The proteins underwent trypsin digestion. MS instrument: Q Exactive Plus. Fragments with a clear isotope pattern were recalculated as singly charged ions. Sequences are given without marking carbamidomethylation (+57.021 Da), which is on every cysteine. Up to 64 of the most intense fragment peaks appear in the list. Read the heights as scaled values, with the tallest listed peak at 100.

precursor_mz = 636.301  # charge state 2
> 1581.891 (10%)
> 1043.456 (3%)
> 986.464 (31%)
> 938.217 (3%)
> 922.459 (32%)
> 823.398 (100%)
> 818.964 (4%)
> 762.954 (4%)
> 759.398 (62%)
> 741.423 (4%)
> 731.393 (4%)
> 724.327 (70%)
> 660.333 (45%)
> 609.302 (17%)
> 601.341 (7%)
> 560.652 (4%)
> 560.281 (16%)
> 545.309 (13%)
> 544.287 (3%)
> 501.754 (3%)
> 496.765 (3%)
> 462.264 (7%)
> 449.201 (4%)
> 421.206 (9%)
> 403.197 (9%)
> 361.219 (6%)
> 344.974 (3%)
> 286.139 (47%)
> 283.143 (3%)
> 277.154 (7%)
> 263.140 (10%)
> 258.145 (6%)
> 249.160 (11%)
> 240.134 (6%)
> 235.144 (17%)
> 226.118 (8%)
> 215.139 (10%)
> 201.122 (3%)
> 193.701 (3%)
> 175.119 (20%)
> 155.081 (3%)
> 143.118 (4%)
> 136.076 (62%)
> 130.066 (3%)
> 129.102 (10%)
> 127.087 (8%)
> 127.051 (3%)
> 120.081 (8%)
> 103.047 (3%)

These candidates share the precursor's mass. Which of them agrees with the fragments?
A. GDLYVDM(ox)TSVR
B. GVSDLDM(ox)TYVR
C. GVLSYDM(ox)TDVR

A

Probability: 99%
Ions assigned:
136.08  immonium Y
175.12  y1
235.14  int. YV-28
249.16  int. LY-28
258.15  a3
263.14  int. YV
277.15  int. LY
286.14  b3
361.22  y3
403.20  y7-18^2+
421.21  a4
449.20  b4
462.26  y4
609.30  y5
660.33  y6-64
724.33  y6
759.40  y7-64
823.40  y7
922.46  y8-64
986.46  y8